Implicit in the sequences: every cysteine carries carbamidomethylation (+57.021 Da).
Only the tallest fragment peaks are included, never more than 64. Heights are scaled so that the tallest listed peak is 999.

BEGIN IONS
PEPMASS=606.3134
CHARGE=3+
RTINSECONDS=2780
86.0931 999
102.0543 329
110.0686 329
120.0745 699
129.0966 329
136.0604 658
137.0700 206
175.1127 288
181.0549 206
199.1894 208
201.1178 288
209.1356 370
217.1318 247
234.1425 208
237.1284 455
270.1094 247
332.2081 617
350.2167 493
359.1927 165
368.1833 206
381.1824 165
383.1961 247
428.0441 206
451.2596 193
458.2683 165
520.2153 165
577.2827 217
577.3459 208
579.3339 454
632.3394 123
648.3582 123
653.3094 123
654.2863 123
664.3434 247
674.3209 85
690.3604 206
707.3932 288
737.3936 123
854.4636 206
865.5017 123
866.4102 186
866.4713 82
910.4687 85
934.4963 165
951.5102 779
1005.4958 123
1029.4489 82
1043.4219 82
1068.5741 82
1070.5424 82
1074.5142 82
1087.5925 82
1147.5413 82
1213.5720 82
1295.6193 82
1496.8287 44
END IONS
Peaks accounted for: 175.1127 (y1 +R), 579.3339 (y5), 707.3932 (y6 +Q), 854.4636 (y7 +F), 951.5102 (y8 +P), 237.1284 (b2 +HV), 350.2167 (b3 +I), 577.3459 (b5 +LN), 737.3936 (b6 +C), 866.4102 (b7 +E), 1295.6193 (b11), 690.3604 (y6-NH3), 934.4963 (y8-NH3), 332.2081 (b3-H2O), 209.1356 (a2), 577.2827 (internal PFQGF), 102.0543 (Imm-E), 110.0686 (Imm-H)
ID: HVILNCEPFQGFVTR
Reliability: confident
Modifications: only the fixed ones
Elemental formula: C82H125N23O22S
Monoisotopic mass: 1815.9090 Da
Error: +5.1 ppm
Matched intensity: 43%
Backbone bonds with an ion: 10 of 14
Measured neutral mass: 1815.918 Da
Stretches of unproven order: H1-V2, L4-N5, F12-T14

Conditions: Digestion enzyme: trypsin.